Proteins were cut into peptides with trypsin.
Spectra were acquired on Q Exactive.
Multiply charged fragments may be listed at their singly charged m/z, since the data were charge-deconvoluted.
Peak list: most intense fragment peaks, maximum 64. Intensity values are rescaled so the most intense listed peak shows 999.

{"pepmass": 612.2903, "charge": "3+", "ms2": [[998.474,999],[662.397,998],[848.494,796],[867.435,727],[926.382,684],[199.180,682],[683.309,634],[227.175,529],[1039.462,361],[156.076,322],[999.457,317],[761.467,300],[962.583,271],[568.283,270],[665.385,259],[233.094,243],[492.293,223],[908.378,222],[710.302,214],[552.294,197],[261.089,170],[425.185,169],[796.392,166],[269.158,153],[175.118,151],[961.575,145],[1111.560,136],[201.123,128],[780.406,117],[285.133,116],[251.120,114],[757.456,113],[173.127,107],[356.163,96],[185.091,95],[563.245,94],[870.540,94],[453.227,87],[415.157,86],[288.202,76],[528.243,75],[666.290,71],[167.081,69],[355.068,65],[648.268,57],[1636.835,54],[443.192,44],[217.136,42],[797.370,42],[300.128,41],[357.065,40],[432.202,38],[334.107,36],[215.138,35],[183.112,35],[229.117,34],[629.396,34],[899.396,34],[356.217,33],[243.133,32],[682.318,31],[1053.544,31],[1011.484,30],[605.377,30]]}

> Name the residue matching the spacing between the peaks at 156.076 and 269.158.
For a gap of 113.082, the match is leucine or isoleucine (L/I), with residue mass 113.084.

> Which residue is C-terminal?
It is histidine (H).

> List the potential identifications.
MFFHFSEILDGNQLH 0.99

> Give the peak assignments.
  156.076 y(1)
  269.158 y(2)
  568.283 y(5)
  683.309 y(6)
  796.392 y(7)
  563.245 b(4)
  710.302 b(5)
  926.382 b(7)
  1039.462 b(8)
  666.290 y(6)-NH3
  908.378 b(7)-H2O
  251.120 a(2)
  682.318 a(5)
  300.128 int(GNQ)
  356.217 int(EIL)
  415.157 int(DGNQ)
  432.202 int(FFH)

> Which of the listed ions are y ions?
y1, y2, y5, y6 and y7.

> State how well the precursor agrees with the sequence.
m/z calculated: 612.2909. Resulting error: -1.0 ppm.

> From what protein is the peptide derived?
Cold shock domain-containing protein E1 (CSDE1, O75534), residues 372 to 386.

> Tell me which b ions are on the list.
b4, b5, b7 and b8.